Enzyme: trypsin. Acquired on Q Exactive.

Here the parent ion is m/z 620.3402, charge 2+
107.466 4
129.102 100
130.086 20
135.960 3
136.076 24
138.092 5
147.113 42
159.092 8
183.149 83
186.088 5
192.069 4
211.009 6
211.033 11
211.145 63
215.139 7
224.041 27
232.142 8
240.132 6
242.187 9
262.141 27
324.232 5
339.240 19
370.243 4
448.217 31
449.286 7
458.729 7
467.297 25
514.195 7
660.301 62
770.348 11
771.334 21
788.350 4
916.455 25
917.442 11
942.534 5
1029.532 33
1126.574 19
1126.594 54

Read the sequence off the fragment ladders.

Neutral mass 1238.666 Da (precursor m/z 620.3402, 2+).

y ladder, starting at 19.018 for water plus a proton, read from the C-terminus:
y1 147.113: +128.095 = K
y2 262.141: +115.028 = D
y3 448.217: +186.076 = W
y5 660.301: +212.084 = tentatively D + P, order unknown
y6 788.350: +128.049 = Q
y7 916.455: +128.105 = K
y8 1029.532: +113.077 = L/I
y9 1126.594: +97.062 = P
What is left from the last y ion to MH+: 113.08 = L/I

From a start of one proton (1.007), the b ions read from the N-terminal end:
b2 211.145: +210.138 = tentatively L/I + P, order unknown
b3 324.232: +113.087 = L/I

Sequence with mass gaps: LPLKQ<212.084>WDK. Each L may be isoleucine.

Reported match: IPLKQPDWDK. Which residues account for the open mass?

PD accounts for the 212.084 gap (calc. 212.080).
Its calculated mass is 1238.666 Da, and the precursor gives 1238.666.

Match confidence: 99%
Labelled peaks: 147.11 [y1] | 262.14 [y2] | 448.22 [y3] | 660.30 [y5] | 788.35 [y6] | 916.46 [y7] | 458.73 [y7++] | 1029.53 [y8] | 1126.59 [y9] | 211.15 [b2] | 324.23 [b3] | 129.10 [y1-H2O] | 130.09 [y1-NH3] | 770.35 [y6-H2O] | 771.33 [y6-NH3] | 183.15 [a2] | 242.19 [int. LK] | 339.24 [int. PLK] | 370.24 [int. LKQ] | 467.30 [int. PLKQ] | 514.20 [int. PDWD] | 159.09 [immonium W]